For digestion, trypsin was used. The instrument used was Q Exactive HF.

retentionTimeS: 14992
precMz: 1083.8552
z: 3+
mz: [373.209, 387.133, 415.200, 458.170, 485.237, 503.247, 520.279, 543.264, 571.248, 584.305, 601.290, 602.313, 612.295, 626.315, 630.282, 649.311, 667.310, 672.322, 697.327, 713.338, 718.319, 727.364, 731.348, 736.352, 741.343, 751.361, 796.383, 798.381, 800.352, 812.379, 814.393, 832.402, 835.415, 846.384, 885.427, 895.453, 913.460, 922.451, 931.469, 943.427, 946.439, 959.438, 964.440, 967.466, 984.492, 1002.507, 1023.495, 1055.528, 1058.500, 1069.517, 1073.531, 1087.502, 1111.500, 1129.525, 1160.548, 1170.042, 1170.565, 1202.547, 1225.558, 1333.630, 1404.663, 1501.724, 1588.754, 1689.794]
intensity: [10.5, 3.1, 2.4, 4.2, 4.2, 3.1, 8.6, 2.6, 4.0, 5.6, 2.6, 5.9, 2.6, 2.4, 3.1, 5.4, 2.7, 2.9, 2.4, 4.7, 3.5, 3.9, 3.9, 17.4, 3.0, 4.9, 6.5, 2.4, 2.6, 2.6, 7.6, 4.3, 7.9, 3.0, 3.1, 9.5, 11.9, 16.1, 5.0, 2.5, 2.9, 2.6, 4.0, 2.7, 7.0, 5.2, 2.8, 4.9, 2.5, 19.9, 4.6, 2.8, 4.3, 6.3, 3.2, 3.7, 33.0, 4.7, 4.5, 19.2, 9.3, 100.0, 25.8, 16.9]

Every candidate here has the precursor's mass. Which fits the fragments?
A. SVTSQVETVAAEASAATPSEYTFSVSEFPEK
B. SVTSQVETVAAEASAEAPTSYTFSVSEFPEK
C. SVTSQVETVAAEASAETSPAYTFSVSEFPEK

C, sequence SVTSQVETVAAEASAETSPAYTFSVSEFPEK. Matched b and y ions: 17 for A, 18 for B and 22 for C.

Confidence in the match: 99%
Peak assignments: y3 at 373.209; b5-18 at 485.237; b5 at 503.247; y4 at 520.279; b6-18 at 584.305; b6 at 602.313; y5 at 649.311; y11^2 at 667.310; b7-18 at 713.338; b7 at 731.348; y6 at 736.352; y13^2 at 751.361; b8-18 at 814.393; b8 at 832.402; y7 at 835.415; b9-18 at 913.460; y8 at 922.451; b9 at 931.469; b10-18 at 984.492; b10 at 1002.507; b11-18 at 1055.528; y9 at 1069.517; b11 at 1073.531; y10 at 1170.565; y11 at 1333.630; y12 at 1404.663; y13 at 1501.724; y14 at 1588.754; y15 at 1689.794